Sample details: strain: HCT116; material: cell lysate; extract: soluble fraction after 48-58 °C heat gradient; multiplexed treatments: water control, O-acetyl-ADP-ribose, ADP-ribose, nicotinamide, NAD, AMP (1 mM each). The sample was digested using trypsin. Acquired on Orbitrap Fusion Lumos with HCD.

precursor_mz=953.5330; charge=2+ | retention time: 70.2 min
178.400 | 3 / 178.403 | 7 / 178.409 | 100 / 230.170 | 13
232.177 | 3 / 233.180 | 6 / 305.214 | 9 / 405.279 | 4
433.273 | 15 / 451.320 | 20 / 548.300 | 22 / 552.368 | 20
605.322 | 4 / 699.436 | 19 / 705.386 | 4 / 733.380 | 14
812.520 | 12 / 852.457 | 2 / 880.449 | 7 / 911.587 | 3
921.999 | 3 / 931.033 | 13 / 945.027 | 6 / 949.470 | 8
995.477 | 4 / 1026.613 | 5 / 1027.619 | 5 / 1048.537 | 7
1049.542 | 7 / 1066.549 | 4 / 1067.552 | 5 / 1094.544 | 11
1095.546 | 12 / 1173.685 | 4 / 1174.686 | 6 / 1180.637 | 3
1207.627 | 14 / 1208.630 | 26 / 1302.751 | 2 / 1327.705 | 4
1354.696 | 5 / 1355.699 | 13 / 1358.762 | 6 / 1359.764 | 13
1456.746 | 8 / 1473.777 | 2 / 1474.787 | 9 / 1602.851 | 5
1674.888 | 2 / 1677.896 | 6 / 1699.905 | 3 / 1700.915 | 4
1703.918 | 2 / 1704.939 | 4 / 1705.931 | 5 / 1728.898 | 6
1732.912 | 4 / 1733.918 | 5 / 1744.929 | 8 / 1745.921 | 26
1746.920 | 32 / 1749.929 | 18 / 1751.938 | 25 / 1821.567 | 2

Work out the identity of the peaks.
[(451.320, "y1+ +K(+304.21)"), (552.368, "y2+ +T"), (699.436, "y3+ +F"), (812.520, "y4+ +L"), (911.587, "y5+ +V"), (1026.613, "y6+ +S(+27.99)"), (1173.685, "y7+ +F"), (1358.762, "y9+ +GQ"), (433.273, "b1+ +(+304.21)-Q"), (548.300, "b2+ +D"), (605.322, "b3+ +G"), (733.380, "b4+ +Q"), (880.449, "b5+ +F"), (995.477, "b6+ +S(+27.99)"), (1094.544, "b7+ +V"), (1207.627, "b8+ +L"), (1354.696, "b9+ +F"), (405.279, "a1+"), (705.386, "a4+"), (852.457, "a5+"), (1066.549, "a7+"), (945.027, "precursor-NH3++"), (305.214, "whole tag"), (1027.619, "y6+ isotope"), (1067.552, "a7+ isotope"), (1095.546, "b7+ isotope"), (1174.686, "y7+ isotope")]

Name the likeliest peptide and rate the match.
(+304.21)-QDGQFS(+27.99)VLFTK(+304.21) 90%

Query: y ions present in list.
y1, y2, y3, y4, y5, y6, y7 and y9.

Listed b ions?
b1, b2, b3, b4, b5, b6, b7, b8 and b9.

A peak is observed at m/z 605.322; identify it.
That peak, m/z 605.322, is b3+: the first 3 residues (QDG), charge 1+.